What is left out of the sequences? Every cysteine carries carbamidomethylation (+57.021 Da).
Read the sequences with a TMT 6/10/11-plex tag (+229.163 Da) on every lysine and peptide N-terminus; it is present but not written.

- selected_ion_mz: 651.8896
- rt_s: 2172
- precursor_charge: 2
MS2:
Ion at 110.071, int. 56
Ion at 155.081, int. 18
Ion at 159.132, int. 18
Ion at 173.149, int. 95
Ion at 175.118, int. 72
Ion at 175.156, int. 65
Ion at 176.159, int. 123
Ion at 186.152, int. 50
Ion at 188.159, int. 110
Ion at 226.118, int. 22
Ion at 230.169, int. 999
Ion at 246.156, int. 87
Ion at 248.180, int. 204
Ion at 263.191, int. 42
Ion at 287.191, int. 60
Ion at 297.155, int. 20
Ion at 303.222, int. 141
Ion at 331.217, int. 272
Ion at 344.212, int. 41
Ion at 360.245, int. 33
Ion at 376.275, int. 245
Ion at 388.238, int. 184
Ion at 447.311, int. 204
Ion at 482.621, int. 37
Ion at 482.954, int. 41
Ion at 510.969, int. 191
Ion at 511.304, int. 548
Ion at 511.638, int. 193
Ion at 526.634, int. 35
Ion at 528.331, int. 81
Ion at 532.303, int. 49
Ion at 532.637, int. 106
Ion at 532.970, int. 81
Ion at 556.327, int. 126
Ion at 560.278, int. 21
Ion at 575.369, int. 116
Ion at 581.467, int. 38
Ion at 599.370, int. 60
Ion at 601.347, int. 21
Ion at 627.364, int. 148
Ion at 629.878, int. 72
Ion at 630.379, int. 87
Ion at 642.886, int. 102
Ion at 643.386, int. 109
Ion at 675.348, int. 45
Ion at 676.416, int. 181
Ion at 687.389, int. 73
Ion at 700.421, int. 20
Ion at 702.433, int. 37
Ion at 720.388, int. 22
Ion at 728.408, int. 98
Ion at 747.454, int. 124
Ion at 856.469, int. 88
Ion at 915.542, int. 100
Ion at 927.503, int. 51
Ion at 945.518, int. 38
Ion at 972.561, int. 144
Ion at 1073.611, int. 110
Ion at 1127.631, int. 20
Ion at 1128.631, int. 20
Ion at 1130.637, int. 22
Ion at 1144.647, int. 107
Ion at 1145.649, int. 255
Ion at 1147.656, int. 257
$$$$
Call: TGPAATQAK (very strong, 99%)
Elemental formula: C51[13C]8H101N13[15N]2O17
Calculated mass: 1301.7709 Da
Bond coverage: 7 of 8
Protein: Treacle protein (Tcof1, O08784)
Location: 328-336
Taxon: Mus musculus
Peak annotations: [(226.12, "internal GPA"), (230.17, "tag ion"), (297.16, "internal GPAA"), (303.22, "a1"), (331.22, "b1"), (360.25, "a2"), (376.28, "y1"), (388.24, "b2"), (447.31, "y2"), (528.33, "a4"), (556.33, "b4"), (575.37, "y3"), (599.37, "a5"), (627.36, "b5"), (642.89, "precursor-H2O^2+"), (643.39, "precursor-H2O^2+ M+1"), (676.42, "y4"), (728.41, "b6"), (747.45, "y5"), (856.47, "b7"), (915.54, "y7"), (927.50, "b8"), (972.56, "y8")]

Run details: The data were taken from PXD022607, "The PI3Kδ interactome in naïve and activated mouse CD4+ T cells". The sample comes from Mus musculus. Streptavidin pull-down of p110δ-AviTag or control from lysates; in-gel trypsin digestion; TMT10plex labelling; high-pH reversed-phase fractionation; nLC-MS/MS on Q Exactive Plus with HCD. Sample details: material: CD4+ T cell blasts; extract: streptavidin affinity purification; mixed: p110δ-AviTag vs control pull-down, unstimulated vs TCR-stimulated. Proteins were digested with trypsin. Acquired on Q Exactive Plus with HCD.